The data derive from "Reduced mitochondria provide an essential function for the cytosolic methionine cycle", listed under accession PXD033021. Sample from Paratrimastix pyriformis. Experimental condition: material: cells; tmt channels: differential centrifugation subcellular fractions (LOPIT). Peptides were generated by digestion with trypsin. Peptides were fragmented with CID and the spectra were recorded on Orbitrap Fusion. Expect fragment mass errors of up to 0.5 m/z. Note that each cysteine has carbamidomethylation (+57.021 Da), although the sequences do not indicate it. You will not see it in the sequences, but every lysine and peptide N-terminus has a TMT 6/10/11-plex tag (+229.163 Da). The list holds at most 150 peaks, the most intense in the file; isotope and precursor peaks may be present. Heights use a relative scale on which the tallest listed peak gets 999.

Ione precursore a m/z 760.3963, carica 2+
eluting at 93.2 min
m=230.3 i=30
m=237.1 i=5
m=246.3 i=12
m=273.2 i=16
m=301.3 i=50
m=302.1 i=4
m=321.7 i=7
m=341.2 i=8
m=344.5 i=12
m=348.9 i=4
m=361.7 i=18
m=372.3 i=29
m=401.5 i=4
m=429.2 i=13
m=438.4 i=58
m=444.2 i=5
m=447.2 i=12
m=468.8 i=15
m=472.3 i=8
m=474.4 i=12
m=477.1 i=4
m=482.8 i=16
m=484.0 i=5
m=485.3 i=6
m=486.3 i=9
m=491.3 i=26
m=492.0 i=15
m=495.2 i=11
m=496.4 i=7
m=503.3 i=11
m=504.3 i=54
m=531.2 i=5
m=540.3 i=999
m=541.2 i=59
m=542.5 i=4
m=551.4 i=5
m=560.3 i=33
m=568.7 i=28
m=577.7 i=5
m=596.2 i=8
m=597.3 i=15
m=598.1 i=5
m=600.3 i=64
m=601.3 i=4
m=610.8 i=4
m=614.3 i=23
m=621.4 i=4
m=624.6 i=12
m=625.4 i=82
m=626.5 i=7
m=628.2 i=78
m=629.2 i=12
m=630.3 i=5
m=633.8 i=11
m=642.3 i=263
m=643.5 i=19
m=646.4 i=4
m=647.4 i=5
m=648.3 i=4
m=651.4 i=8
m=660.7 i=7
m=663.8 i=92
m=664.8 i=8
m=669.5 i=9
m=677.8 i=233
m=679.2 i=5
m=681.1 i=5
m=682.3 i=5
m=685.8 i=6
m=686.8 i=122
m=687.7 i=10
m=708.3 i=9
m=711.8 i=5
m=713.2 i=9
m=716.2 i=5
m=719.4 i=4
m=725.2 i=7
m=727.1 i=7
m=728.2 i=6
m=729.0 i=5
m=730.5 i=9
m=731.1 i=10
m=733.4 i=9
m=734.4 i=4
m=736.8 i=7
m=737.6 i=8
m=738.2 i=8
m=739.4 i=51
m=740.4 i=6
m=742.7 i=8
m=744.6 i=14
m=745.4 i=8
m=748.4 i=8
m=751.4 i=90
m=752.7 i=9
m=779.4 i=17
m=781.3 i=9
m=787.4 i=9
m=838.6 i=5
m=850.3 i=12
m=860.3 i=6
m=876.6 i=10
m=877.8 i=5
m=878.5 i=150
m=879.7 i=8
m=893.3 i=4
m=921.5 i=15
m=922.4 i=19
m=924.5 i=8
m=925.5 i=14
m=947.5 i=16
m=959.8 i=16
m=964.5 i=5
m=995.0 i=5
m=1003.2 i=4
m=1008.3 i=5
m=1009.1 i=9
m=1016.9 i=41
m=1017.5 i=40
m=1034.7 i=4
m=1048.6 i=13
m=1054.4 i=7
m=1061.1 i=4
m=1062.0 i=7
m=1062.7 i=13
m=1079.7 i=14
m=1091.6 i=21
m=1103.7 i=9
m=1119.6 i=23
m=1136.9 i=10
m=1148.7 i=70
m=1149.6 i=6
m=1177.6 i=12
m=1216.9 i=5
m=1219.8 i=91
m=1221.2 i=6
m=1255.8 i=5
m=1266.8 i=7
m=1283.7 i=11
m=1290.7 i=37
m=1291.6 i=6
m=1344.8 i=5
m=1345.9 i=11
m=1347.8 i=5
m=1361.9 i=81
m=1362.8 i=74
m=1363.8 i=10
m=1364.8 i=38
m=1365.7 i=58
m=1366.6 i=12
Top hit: AAGGRPPGADGFAF
Match confidence: 99%
Mods: only the fixed ones
Intensity explained: 54%
From protein: L-type lectin-like domain-containing protein (PAPYR_3401, A0ABQ8URN2)
Location: 98-111
Species: Paratrimastix pyriformis
Measured neutral mass: 1518.778 Da
Marked peaks: [(540.3, "b10^2"), (642.3, "b5"), (677.8, "b13^2"), (878.5, "y9"), (1219.8, "y13"), (751.4, "p-H2O^2"), (625.4, "b5-NH3"), (1148.7, "y12"), (739.4, "b6"), (301.3, "b1"), (1017.5, "y10-NH3"), (372.3, "b2"), (1119.6, "b11-NH3"), (614.3, "a5"), (1091.6, "y11"), (643.5, "b5+i"), (626.5, "b5-NH3+i"), (1149.6, "y12+i"), (740.4, "b6+i")]